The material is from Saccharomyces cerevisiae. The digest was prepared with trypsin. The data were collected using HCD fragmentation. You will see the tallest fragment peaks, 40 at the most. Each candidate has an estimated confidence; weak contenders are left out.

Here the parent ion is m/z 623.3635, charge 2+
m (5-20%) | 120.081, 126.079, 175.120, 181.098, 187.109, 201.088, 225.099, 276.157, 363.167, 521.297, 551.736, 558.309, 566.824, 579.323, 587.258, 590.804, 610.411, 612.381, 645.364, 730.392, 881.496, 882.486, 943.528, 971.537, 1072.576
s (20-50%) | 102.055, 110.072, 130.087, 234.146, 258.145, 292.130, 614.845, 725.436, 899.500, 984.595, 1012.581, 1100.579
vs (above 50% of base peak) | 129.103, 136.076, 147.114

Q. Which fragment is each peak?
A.
y1+	147.114
y2+	234.146
y5+	521.297
b5+	610.411
b6+	725.436
b8+	899.500
b9+	1012.581
y1-H2O+	129.103
y1-NH3+	130.087
b8-H2O+	881.496
a9+	984.595

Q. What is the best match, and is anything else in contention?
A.
#1 RLNIIDSSISK [99%]

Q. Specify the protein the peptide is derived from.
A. Putative mitochondrial translation system component PET127 (PET127, P32606), residues 285 to 295.

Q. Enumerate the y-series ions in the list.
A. y1, y2 and y5.